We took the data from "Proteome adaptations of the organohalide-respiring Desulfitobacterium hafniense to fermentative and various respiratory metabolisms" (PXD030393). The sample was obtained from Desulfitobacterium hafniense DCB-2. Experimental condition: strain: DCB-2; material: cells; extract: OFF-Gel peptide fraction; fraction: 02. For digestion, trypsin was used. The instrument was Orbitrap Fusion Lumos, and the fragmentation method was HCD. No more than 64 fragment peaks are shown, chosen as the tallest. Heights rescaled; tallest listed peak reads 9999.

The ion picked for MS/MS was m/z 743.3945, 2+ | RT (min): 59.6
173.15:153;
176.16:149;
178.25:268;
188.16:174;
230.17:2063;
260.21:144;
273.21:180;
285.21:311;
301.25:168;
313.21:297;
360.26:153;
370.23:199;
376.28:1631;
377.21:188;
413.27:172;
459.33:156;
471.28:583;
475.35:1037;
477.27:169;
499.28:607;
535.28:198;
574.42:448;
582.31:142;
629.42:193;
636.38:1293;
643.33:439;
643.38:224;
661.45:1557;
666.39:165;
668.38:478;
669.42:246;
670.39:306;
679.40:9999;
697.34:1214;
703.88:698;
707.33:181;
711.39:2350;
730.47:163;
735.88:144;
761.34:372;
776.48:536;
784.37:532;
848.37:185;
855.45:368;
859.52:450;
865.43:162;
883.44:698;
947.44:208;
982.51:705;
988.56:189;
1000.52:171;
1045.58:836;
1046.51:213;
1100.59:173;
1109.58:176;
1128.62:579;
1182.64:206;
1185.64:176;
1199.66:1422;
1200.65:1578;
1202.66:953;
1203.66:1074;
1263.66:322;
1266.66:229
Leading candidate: [TMT6plex]-M[Oxidation]GEM[Oxidation]DSVVK[TMT6plex] 90%
Modifications: a TMT 6/10/11-plex tag on the N-terminus, oxidation on M1, oxidation on M4 and a TMT 6/10/11-plex tag on K9; Formula: C56[13C]8H110N12[15N]2O21S2; Theoretical neutral mass: 1484.7620 Da; Error: +8.3 ppm; Backbone bonds with an ion: 6 of 8; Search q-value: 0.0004; Stretches of unproven order: G2-M4
Ion assignments:
376.28 → y1
475.35 → y2
574.42 → y3
661.45 → y4
776.48 → y5
1109.58 → y8
377.21 → b1
859.52 → y6-64
988.56 → y7-64
1045.58 → y8-64
370.23 → b2-64
499.28 → b3-64
761.34 → b5-64
848.37 → b6-64
947.44 → b7-64
1046.51 → b8-64
535.28 → a3
711.39 → parent-64^2+
230.17 → whole tag